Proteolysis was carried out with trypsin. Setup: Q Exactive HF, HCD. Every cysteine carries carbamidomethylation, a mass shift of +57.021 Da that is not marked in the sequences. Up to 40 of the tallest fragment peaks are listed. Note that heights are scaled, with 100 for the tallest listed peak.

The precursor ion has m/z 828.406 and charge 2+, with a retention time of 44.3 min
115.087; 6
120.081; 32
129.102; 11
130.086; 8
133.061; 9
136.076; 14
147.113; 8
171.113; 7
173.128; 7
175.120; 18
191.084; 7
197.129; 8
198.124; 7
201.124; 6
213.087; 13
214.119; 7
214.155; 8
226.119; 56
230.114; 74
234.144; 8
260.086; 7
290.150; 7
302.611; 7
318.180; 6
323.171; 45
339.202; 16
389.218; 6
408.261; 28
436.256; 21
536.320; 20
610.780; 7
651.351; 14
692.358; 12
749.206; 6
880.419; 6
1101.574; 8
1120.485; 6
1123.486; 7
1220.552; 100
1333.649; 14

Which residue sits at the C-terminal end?
Residue: arginine (R).

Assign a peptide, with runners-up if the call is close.
PPQIPNENDDLFTR, probability 0.99

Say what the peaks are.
{"immonium F": 120.081, "y1": 175.120, "internal PQ-CO": 198.124, "internal PQ": 226.119, "b3": 323.171, "internal PQI": 339.202, "a4": 408.261, "b4": 436.256, "y4": 536.320, "y10 2+": 610.780, "y5": 651.351, "y7": 880.419, "b10": 1120.485, "y9": 1123.486, "y10": 1220.552, "y11": 1333.649}

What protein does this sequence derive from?
Protein CRT10 (CRT10, Q08226), residues 2 to 15.

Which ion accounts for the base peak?
The ion observed at m/z 1220.552 is y10. It represents the last 10 residues (PNENDDLFTR), charge 1+.